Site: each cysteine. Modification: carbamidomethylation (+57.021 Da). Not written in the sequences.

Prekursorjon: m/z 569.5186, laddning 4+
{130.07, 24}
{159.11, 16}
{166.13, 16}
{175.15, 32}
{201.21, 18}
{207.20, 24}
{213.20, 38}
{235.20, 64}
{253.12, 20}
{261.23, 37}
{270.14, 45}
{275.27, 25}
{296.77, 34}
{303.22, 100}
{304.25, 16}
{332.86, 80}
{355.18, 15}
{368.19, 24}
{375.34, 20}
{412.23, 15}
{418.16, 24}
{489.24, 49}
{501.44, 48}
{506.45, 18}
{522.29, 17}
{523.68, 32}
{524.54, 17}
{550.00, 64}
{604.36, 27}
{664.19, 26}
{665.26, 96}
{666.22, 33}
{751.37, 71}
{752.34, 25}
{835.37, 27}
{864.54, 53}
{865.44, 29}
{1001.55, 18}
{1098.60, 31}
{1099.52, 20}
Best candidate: QWDHDLGPDLPHLFDADGAR
Confidence in the match: 99%
Bond coverage: 9 of 19
Taxon: Mycolicibacterium smegmatis
Measured neutral mass: 2274.045 Da
Matched peaks: 159.11 (imm. W), 175.15 (y1), 303.22 (y3), 412.23 (b3-H2O), 418.16 (y4), 489.24 (y5), 501.44 (y9^2+), 550.00 (y10^2+), 604.36 (y6), 664.19 (y12^2+ or b5-H2O), 665.26 (b5-NH3), 666.22 (b5-NH3 M+1), 751.37 (y7), 752.34 (y7 M+1), 835.37 (b7-NH3), 864.54 (y8), 865.44 (y8 M+1), 1001.55 (y9), 1098.60 (y10), 1099.52 (y10 M+1)

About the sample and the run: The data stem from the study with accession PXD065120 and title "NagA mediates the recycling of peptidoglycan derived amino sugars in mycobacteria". The sample analysed here came from Mycolicibacterium smegmatis. Experimental condition: material: whole cells; medium: Middlebrook 7H9; time: mid-exponential phase (OD600 0.8); genotype: wild type. The protease used was trypsin. The spectra were recorded on Orbitrap Fusion. Fragments were measured at unit resolution, so match them within 0.5 m/z.